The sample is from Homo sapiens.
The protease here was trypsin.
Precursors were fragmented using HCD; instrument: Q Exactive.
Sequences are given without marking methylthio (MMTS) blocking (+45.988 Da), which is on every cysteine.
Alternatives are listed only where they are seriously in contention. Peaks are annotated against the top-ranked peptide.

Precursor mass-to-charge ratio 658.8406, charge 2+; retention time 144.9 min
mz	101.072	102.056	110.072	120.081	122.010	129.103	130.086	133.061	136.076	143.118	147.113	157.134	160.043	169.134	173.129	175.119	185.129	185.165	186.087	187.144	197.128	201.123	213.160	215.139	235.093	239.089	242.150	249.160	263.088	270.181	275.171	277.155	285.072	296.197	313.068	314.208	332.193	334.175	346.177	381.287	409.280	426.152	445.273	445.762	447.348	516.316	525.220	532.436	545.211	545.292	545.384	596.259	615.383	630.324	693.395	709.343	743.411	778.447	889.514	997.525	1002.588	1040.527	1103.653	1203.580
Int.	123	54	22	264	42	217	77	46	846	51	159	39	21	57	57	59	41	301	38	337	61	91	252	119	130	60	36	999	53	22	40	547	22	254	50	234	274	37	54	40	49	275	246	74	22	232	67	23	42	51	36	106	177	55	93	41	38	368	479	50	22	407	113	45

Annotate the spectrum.
147.11 (y1), 275.17 (y2), 332.19 (y3), 445.27 (y4), 516.32 (y5), 615.38 (y6), 778.45 (y7), 1040.53 (y9), 277.16 (b2), 426.15 (b3), 129.10 (y1-H2O), 130.09 (y1-NH3), 249.16 (a2), 157.13 (int(AI-CO)), 185.13 (int(AI)), 186.09 (int(GQ)), 235.09 (int(CI-CO)), 242.15 (int(AIG)), 263.09 (int(CI)), 285.07 (int(YC-CO)), 313.07 (int(YC)), 334.18 (int(YVA)), 525.22 (int(CIYV)), 101.07 (Q immonium), 136.08 (Y immonium)

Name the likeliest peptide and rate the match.
LYCIYVAIGQK
Confidence in the match: 0.99

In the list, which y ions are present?
y1, y2, y3, y4, y5, y6, y7 and y9.

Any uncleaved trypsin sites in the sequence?
Missed cleavages: none.

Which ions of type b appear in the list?
b2 and b3.

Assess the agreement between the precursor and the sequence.
Since the calculated m/z is 658.8407, the error works out to -0.2 ppm.